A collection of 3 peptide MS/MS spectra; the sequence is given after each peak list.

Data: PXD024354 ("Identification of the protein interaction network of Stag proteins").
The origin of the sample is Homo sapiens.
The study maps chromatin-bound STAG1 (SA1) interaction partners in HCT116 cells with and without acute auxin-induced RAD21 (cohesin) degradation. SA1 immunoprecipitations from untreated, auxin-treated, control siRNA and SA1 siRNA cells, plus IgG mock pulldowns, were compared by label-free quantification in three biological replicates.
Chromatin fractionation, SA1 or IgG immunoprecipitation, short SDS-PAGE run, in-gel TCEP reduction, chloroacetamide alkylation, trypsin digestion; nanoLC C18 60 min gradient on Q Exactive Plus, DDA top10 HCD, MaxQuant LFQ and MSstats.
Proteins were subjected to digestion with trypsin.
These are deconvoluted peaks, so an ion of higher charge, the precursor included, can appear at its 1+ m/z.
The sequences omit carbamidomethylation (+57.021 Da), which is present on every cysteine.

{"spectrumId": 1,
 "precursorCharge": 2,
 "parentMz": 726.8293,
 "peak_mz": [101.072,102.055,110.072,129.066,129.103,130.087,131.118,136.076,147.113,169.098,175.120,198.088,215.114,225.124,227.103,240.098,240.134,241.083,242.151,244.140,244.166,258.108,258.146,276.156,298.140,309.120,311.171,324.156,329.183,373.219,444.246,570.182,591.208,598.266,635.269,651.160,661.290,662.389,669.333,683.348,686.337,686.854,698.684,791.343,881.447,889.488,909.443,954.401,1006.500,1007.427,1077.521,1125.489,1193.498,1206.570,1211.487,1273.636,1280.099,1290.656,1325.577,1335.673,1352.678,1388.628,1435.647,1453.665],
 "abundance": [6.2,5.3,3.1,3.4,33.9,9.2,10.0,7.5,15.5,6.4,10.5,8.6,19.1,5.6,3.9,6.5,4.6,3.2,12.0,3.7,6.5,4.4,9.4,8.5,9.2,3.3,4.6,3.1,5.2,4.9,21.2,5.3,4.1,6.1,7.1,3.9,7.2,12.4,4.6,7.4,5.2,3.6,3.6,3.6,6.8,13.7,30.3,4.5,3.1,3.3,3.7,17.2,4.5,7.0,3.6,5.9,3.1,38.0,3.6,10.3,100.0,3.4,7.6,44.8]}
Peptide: IQQEYEEEQEK
How sure: high, 90%
Monoisotopic mass: 1451.6416 Da
Share of listed intensity explained: 21%
Bond coverage: 5 of 10
From protein: Centrosome and spindle pole-associated protein 1 (CSPP1, Q1MSJ5)
Taxon: Homo sapiens
Peak identities: y1-H2O (129.103); y1 (147.113); b2 (242.151); y2-H2O (258.146); y1-NH3 (130.087); y2 (276.156); Y immonium (136.076); y10-H2O++ (661.290); Q immonium (101.072); b2-NH3 (225.124); E immonium (102.055); y7 (954.401); y9-H2O (1193.498); y9 (1211.487); b6 (791.343)

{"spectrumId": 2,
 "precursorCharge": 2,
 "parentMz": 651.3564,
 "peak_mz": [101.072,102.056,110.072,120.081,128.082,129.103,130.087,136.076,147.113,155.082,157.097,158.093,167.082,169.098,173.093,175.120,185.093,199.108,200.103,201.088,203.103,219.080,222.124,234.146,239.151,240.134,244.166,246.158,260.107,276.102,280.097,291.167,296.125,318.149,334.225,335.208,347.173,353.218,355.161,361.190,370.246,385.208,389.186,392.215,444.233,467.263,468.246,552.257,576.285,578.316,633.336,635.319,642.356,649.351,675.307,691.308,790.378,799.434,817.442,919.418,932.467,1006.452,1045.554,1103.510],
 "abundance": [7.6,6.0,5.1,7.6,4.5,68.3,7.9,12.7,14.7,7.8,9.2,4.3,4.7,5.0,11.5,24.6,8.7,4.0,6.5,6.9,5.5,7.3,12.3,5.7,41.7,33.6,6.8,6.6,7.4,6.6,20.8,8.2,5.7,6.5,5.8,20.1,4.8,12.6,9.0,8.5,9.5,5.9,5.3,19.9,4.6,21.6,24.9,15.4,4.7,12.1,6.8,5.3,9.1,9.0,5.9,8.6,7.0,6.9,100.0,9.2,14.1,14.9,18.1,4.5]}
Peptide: QKLDPAASVTGSK
How sure: very high, 99%
Monoisotopic mass: 1300.6987 Da
Share of listed intensity explained: 57%
Bond coverage: 9 of 12
From protein: Proliferation marker protein Ki-67 (MKI67, P46013)
Taxon: Homo sapiens
Peak identities: y9 (817.442); y1-H2O (129.103); b2-H2O (239.151); b2-NH3 (240.134); b4-NH3 (468.246); b4-H2O (467.263); y4 (392.215); y11 (1045.554); y1 (147.113); y10 (932.467); b3-NH3 (353.218); y6 (578.316); b3 (370.246); precursor-H2O++ (642.356); y7 (649.351); int. DPAA (355.161); y3 (291.167); y1-NH3 (130.087); a1 (101.072); y9-H2O (799.434); y2 (234.146); int. PA (169.098)

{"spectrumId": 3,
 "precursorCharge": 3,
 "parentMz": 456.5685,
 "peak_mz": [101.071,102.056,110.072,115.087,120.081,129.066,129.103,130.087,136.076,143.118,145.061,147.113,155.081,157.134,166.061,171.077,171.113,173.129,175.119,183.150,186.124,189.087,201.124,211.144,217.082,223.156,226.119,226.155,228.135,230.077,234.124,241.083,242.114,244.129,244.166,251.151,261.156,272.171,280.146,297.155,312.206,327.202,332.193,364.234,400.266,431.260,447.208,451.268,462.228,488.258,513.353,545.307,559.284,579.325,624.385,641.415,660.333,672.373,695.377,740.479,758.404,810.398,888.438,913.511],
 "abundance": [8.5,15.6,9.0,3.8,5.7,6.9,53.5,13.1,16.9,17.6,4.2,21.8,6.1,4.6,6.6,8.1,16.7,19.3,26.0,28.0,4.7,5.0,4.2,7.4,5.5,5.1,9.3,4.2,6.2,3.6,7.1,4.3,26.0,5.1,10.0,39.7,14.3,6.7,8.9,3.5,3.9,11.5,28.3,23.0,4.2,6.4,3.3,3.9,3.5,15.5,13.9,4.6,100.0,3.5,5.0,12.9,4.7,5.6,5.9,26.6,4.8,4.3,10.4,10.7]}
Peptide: IHISQEDNVANK
How sure: very high, 99%
Monoisotopic mass: 1366.6841 Da
Share of listed intensity explained: 46%
Bond coverage: 10 of 11
From protein: Bromodomain adjacent to zinc finger domain protein 1A (BAZ1A, Q9NRL2)
Taxon: Homo sapiens
Peak identities: y10++ (559.284); y1-H2O (129.103); b2 (251.151); y3 (332.193); b3 (364.234); y1 (147.113); E immonium (102.056); y2 (261.156); y1-NH3 (130.087); H immonium (110.072); Q immonium (101.071); y4 (431.260); a2 (223.156); y2-NH3 (244.129); y6 (660.333); y5 (545.307); b4 (451.268); b5 (579.325)